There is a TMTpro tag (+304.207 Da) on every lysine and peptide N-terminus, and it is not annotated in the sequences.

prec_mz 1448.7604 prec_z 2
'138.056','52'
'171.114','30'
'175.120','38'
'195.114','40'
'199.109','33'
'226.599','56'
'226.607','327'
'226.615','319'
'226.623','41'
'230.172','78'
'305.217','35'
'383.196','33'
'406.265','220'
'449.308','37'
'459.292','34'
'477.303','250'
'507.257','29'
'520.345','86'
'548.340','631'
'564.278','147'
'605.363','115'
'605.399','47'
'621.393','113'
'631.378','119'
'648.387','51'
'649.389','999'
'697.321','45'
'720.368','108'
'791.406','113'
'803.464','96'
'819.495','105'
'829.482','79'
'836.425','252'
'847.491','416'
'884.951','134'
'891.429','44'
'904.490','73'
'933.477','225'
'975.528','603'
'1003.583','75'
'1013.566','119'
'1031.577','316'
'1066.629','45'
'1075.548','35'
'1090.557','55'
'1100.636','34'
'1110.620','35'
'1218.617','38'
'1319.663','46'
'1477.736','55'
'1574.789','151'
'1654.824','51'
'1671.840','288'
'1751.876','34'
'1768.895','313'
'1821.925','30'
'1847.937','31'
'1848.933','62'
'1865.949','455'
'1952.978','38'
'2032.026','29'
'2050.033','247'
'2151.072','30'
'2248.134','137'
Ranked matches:
- TAATPTPSPPPPGTTQDALAGVGSTGSR - 99%
Modified residues: only the fixed ones
Chemical formula: C117[13C]7H203N33[15N]2O44
Mass error: +5.7 ppm
Backbone bonds with an ion: 22 of 27
From protein: Multiple C2 and transmembrane domain-containing protein 1 (Mctp1, E9PV86)
Species: Mus musculus
Observed mass: 2895.506 Da
Assigned peaks:
'138.056','52' [?]
'171.114','30' [internal-TP-CO]
'175.120','38' [y1]
'195.114','40' [internal-PP]
'199.109','33' [internal-TP]
'226.599','56' [?]
'226.607','327' [?]
'226.615','319' [?]
'226.623','41' [?]
'230.172','78' [?]
'305.217','35' [intact tag]
'383.196','33' [internal-PTPS]
'406.265','220' [b1]
'449.308','37' [a2]
'459.292','34' [b2-H2O]
'477.303','250' [b2]
'507.257','29' [y5]
'520.345','86' [a3]
'548.340','631' [b3]
'564.278','147' [y6]
'605.363','115' [?]
'605.399','47' [?]
'621.393','113' [a4]
'631.378','119' [b4-H2O]
'648.387','51' [?]
'649.389','999' [b4]
'697.321','45' [?]
'720.368','108' [y8]
'791.406','113' [y9]
'803.464','96' [?]
'819.495','105' [a6]
'829.482','79' [b6-H2O]
'836.425','252' [y18²⁺]
'847.491','416' [b6]
'884.951','134' [y19²⁺]
'891.429','44' [?]
'904.490','73' [y10]
'933.477','225' [y20²⁺]
'975.528','603' [y11]
'1003.583','75' [a8]
'1013.566','119' [b8-H2O]
'1031.577','316' [b8]
'1066.629','45' [?]
'1075.548','35' [?]
'1090.557','55' [y12]
'1100.636','34' [?]
'1110.620','35' [b9-H2O]
'1218.617','38' [y13]
'1319.663','46' [y14]
'1477.736','55' [y16]
'1574.789','151' [y17]
'1654.824','51' [y18-NH3]
'1671.840','288' [y18]
'1751.876','34' [y19-NH3]
'1768.895','313' [y19]
'1821.925','30' [?]
'1847.937','31' [y20-H2O]
'1848.933','62' [y20-NH3]
'1865.949','455' [y20]
'1952.978','38' [y21]
'2032.026','29' [y22-H2O]
'2050.033','247' [y22]
'2151.072','30' [y23]
'2248.134','137' [y24]

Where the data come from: Sample origin: Mus musculus. Conditions of this sample: run type: fraction series; material: neocortex; fraction: basic pH fraction 54. Cleaved with trypsin. Run on Orbitrap Exploris 480, fragmented with HCD.